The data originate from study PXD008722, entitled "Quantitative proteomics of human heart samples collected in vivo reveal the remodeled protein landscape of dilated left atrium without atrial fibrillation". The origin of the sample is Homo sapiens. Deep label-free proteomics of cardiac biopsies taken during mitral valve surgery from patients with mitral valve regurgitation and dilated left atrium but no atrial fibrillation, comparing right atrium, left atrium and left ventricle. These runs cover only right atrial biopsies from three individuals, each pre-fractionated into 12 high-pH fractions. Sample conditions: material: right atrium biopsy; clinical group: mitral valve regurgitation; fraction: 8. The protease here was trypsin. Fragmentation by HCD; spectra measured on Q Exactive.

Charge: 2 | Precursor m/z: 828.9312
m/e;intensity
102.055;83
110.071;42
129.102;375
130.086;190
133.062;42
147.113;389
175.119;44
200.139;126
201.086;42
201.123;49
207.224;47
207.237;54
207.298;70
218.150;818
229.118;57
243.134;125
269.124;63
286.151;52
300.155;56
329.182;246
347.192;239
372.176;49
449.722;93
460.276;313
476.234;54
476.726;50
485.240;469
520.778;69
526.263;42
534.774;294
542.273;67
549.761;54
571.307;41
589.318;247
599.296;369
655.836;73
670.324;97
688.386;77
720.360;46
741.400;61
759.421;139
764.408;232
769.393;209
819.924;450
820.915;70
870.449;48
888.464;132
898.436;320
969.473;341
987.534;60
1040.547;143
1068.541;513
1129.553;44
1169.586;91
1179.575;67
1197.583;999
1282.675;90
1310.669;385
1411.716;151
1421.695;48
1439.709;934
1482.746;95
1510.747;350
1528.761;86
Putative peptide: ERQQQVEAVELEAK
Estimated confidence: very strong
Formula: C69H117N21O26 | Precursor mass error: -0.0 ppm | Share of listed intensity explained: 95% | Bond coverage: 12 of 13 | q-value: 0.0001 | Order taken from the database: none
Interpreted peaks:
- b10+, 1197.583
- b12+, 1439.709
- y2+, 218.150
- b9+, 1068.541
- b8++, 485.240
- parent-H2O++, 819.924
- y1+, 147.113
- b11+, 1310.669
- y1-H2O+, 129.102
- b10++, 599.296
- b13+, 1510.747
- b8+, 969.473
- b7+, 898.436
- y4+, 460.276
- b9++, 534.774
- y5+, 589.318
- y3-H2O+, 329.182
- y3+, 347.192
- y13++, 764.408
- b6+, 769.393
- y1-NH3+, 130.086
- a12+, 1411.716
- a9+, 1040.547
- y7+, 759.421
- y8+, 888.464
- y2-H2O+, 200.139
- internal EL, 243.134
- b5+, 670.324
- a13+, 1482.746
- b7++, 449.722
- a10+, 1169.586
- a11+, 1282.675
- a1+, 102.055
- y6+, 688.386
- b11++, 655.836
- b4+, 542.273
- b10-H2O+, 1179.575
- b2-NH3+, 269.124
- a6+, 741.400
- y9+, 987.534
- internal VE, 229.118
- internal VEA, 300.155
- b8-H2O++, 476.234
- b2+, 286.151
- b8-NH3++, 476.726
- internal ELE, 372.176
- y2-NH3+, 201.123
- b12-H2O+, 1421.695
- y8-H2O+, 870.449
- b12++, 720.360
- b9-NH3++, 526.263
- internal EA, 201.086
- y5-H2O+, 571.307